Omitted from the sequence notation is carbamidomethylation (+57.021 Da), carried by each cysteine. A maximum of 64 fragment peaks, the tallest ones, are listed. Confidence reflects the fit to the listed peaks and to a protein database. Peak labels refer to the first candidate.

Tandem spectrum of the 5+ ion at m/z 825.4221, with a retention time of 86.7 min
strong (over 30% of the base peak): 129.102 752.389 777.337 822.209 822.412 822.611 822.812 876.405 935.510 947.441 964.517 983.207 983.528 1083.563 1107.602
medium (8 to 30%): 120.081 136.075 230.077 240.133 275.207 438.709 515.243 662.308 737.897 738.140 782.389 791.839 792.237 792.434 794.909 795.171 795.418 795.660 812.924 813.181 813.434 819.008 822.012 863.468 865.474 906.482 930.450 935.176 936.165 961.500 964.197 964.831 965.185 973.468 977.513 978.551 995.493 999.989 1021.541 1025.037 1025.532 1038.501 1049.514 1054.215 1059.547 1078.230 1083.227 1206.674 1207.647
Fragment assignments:
y2 275.21
y6 752.39
y7 865.47
y8 978.55
y9 1107.60
y10 1206.67
y17++ 1025.04
y22+++ 863.47
y24+++ 935.18
y25+++ 964.20
y26+++ 983.21
y27+++ 1021.54
y28+++ 1059.55
y29+++ 1083.23
b4 515.24
b5 662.31
b6 777.34
b7 876.41
b7++ 438.71
b8 947.44
b25+++ 930.45
y1-H2O 129.10
b2-NH3 240.13
b2-H2O++ 120.08
precursor-NH3^5 822.01
internal NN[Deamidated] 230.08
precursor-NH3^5 13C 822.21
precursor-NH3^5 13C2 822.41
precursor-NH3^5 13C3 822.61
y24+++ 13C 935.51
y17++ 13C 1025.53
y29+++ 13C 1083.56
Shortlist: {"KQEEFDVANN[Deamidated]GSSQANKLIKEELQSQVELLNSFEKK": "very low, 35%", "KQEEFDVANNGSSQANKLIKEELQ[Deamidated]SQVELLNSFEKK": "very low, 20%", "KQEEFDVANNGSSQANKLIKEELQSQ[Deamidated]VELLNSFEKK": "very low, 20%", "KQEEFDVANNGSSQAN[Deamidated]KLIKEELQSQVELLNSFEKK": "very low, 5%", "other": "very low, 20%"}
Precursor neutral mass: 4122.074 Da

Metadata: Species of origin: Homo sapiens. Protease: trypsin. Note that fragmentation was by HCD.